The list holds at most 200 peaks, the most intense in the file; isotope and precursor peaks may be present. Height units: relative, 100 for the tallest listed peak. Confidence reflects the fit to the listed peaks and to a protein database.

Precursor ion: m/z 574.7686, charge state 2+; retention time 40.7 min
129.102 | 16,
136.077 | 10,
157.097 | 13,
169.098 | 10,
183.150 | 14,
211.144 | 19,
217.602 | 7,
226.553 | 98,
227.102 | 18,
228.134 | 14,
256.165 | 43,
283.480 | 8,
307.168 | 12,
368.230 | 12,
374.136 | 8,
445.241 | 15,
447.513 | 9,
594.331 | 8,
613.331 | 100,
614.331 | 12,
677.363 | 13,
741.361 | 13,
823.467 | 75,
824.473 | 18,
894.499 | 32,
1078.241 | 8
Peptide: KPAAPEM[+15.9949]PEY
Conf.: 90%
Other contenders: n/a
Monoisotopic mass: 1147.5220 Da
Precursor mass error: +0.6 ppm
Explained intensity: 9%
Cleavages seen: 3 of 9
Source protein: Chaperonin GroEL (groEL, A0A1M7RV09)
Position in protein: 529-538
Protein's organism: Fervidobacterium gondwanense
Assignments: 136.077 -> imm(Y), 368.230 -> b4, 594.331 -> b6, 677.363 -> b7-CH4SO, 741.361 -> b7
Probably mixed in: VGVAPLPAGPSGK (2+), giving 157.097 -> b2, 256.165 -> b3, 445.241 -> y5, 613.331 -> y7, 823.467 -> y9, 894.499 -> y10

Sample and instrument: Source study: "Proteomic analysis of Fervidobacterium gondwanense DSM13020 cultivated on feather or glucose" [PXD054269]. Source organism: Fervidobacterium gondwanense DSM 13020. The sample: strain: DSM 13020; genome: CP126501. The proteins had been digested by trypsin. The measurements were made on Orbitrap Exploris 480.